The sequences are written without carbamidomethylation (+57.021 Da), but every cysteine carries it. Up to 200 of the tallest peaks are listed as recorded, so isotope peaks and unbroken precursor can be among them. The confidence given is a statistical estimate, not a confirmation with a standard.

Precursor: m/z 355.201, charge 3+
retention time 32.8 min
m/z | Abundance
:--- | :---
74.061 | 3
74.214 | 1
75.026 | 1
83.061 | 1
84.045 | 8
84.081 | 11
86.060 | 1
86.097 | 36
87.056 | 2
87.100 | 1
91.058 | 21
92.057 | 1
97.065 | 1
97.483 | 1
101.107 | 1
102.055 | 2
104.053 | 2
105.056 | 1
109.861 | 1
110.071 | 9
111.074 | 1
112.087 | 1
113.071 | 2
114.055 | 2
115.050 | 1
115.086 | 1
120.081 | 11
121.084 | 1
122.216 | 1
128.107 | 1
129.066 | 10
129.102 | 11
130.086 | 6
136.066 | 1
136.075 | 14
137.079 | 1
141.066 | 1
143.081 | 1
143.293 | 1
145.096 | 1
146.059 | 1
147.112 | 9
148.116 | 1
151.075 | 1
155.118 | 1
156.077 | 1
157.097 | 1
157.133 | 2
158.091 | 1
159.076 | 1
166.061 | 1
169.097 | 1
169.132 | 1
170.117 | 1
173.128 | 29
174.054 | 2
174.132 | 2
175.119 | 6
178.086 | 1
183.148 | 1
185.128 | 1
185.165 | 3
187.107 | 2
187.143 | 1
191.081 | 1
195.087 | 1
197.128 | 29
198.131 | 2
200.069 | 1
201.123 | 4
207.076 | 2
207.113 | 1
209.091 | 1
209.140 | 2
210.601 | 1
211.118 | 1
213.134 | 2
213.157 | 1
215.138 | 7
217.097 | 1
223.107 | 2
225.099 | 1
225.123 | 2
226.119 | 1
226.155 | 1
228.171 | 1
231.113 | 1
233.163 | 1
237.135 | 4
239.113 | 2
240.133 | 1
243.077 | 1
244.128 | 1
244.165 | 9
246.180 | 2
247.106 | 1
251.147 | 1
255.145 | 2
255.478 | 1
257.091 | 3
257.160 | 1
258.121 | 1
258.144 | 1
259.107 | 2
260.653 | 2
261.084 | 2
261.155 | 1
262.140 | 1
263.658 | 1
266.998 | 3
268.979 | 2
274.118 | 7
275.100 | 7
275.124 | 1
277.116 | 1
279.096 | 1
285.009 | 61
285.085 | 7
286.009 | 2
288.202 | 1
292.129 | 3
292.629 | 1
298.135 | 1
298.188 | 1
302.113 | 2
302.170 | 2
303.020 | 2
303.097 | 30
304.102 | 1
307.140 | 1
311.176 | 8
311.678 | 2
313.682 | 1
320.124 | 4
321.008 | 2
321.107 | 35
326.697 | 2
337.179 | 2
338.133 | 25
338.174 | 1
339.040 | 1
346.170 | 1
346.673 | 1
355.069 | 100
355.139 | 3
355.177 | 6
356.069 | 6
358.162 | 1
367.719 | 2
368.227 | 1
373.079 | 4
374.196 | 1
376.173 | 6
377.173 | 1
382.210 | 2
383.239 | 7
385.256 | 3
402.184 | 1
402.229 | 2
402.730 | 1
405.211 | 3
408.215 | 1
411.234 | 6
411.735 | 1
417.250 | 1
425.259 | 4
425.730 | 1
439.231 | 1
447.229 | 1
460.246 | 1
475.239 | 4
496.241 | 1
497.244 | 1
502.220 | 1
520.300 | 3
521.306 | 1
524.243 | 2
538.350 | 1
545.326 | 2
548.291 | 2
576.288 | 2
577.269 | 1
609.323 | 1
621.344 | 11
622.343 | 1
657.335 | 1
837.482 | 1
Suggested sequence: EISITHHVK 99%
Mods: none
Chemical formula: C47H78N14O14
Intensity explained: 23%
Cleavages seen: 7 of 8
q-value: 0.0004
From protein: Ribosomal protein S6 kinase alpha-1 (Rps6ka1, P18653)
Residues: 43-51
Order not fixed by the main ion series: E1-I2
Explained peaks: y1^2 (74.061), imm. E-H2O (84.045), imm. K-NH3 (84.081), imm. L/I (86.097), imm. L/I isotope (87.100), imm. K (101.107), a1 (102.055), imm. H (110.071), imm. H isotope (111.074), y1-H2O (129.102), y1-NH3 (130.086), y1 (147.112), y1 isotope (148.116), a2 (215.138), b2-H2O (225.123), y2-H2O (228.171), y2 (246.180), y4^2 (260.653), y4^2 isotope (261.155), a3 (302.170), y5^2 (311.176), y5^2 isotope (311.678), internal-THH-H2O (358.162), y6^2 (367.719), internal-THH (376.173), internal-THH isotope (377.173), y3 (383.239), y7-H2O^2 (402.229), y7-H2O^2 isotope (402.730), y7^2 (411.234), y7^2 isotope (411.735), internal-SITH (439.231), internal-THHV (475.239), y4 (520.300), y4 isotope (521.306), y5 (621.344), y5 isotope (622.343)

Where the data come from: Organism(s): Mus musculus. The sample: strain: Pkd1 flox/flox; Pax8rtTA; TetOCre; material: primary kidney cell culture; extract: anti-Anks3 immunoprecipitate, 75 kDa gel band. Proteolysis: trypsin. Acquisition instrument: Q Exactive Plus.